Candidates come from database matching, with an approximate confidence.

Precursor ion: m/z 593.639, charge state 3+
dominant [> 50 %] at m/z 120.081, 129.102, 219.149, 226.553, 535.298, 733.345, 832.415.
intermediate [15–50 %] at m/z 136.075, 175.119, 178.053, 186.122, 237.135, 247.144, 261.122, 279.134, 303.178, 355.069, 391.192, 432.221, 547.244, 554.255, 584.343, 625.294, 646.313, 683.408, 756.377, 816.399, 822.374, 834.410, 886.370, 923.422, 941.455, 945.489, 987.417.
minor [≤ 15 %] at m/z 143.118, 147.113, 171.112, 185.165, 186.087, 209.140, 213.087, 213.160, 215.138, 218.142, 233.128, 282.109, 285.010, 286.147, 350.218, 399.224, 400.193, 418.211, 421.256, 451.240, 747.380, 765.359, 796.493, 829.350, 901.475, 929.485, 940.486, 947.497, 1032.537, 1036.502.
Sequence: HVLANPDSIVSVDEQR
Estimated confidence: 0.99
Chemical formula: C75H123N23O27
Explained intensity: 37%
From protein: sucrose-phosphate synthase (Ferpe_0508, H9UAV3)
Protein positions: 449-464
Species: Fervidobacterium pennivorans
Observed mass: 1777.895 Da
Order not fixed by the main ion series: H1-V2, P6-D7
Peak annotations:
733.345	y6+
832.415	y7+
535.298	b5+
834.410	b8+
816.399	b8-H2O+
432.221	y3+
175.119	y1+
646.313	y5+
303.178	y2+
547.244	y4+
945.489	y8+
237.135	b2+
1032.537	y9+
209.140	a2+
947.497	b9+
421.256	b4+
929.485	b9-H2O+
286.147	y2-NH3+
350.218	b3+
747.380	b7+

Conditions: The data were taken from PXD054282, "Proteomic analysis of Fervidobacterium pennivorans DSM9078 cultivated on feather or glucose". Species: Fervidobacterium pennivorans DSM 9078. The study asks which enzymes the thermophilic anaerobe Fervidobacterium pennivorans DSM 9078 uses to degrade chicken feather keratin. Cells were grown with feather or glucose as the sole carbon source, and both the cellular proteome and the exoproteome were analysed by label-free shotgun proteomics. Digest: trypsin. Note that the instrument was Orbitrap Exploris 480.